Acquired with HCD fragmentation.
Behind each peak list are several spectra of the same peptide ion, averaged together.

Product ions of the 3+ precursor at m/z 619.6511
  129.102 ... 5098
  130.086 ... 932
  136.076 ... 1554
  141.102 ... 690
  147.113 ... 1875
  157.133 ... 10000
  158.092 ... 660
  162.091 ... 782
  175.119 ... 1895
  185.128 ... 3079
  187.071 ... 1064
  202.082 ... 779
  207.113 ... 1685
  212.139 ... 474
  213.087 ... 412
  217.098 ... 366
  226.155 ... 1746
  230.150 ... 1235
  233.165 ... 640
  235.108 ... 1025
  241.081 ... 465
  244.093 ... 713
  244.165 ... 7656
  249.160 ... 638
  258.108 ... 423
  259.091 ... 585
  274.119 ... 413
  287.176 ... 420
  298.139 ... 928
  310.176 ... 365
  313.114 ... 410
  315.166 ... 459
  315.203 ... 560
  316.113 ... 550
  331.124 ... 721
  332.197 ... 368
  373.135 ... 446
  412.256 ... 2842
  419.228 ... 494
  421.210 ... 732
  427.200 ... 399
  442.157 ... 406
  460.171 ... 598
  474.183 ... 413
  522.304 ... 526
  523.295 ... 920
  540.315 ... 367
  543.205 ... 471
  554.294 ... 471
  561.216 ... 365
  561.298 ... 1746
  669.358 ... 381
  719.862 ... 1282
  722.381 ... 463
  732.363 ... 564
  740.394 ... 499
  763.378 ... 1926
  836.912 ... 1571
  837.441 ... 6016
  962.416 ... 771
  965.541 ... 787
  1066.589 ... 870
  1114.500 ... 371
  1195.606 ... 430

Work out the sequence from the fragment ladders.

The precursor appears at m/z 619.6511 with charge 3+; its neutral mass is 1855.931 Da.

y-ion ladder, read starting at the C-terminus, from H2O plus a proton (19.018):
y1 147.113: +128.095 = K
y2 244.165: +97.052 = P
y3 315.203: +71.038 = A
y4 412.256: +97.053 = P
y5 540.315: +128.059 = Q
y6 669.358: +129.043 = E
y7 740.394: +71.036 = A
y8 837.441: +97.047 = P
y9 965.541: +128.100 = K
y10 1066.589: +101.048 = T
Taking the last y ion from MH+ leaves 790.35 = a stretch of undetermined residues

Beginning at a proton (1.007), read the b ions from the N-terminus:
b2 185.128: +184.121 = possibly A + L/I (order not shown)
b3 332.197: +147.069 = F
b4 419.228: +87.031 = S

Joining the ladders at b 419.228 and y 1066.589: 372.13 = a stretch of undetermined residues

The steps fix <184.121>FS<372.13>TKPAEQPAPK, where a mass stands for residues that they leave open.

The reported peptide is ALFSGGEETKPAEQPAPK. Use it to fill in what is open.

- AL: calculated 184.121, observed 184.121
- GGEE: calculated 372.128, observed 372.13
Whole peptide: calculated 1855.932 Da, measured 1855.931.

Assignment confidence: confident, 99%
Peak assignments:
147.113	y1
244.165	y2
315.203	y3
412.256	y4
540.315	y5
669.358	y6
740.394	y7
837.441	y8
965.541	y9
1066.589	y10
719.862	y14++
763.378	y15++
836.912	y16++
185.128	b2
332.197	b3
419.228	b4
129.102	y1-H2O
130.086	y1-NH3
226.155	y2-H2O
722.381	y7-H2O
157.133	a2
187.071	int. GE
202.082	int. SGG
207.113	int. FS-CO
212.139	int. TK-H2O
217.098	int. FS-H2O
230.150	int. TK
235.108	int. FS
241.081	int. EE-H2O
244.093	int. GGE
258.108	int. EQ
259.091	int. EE
298.139	int. PAE
316.113	int. GEE
331.124	int. SGGE
373.135	int. GGEE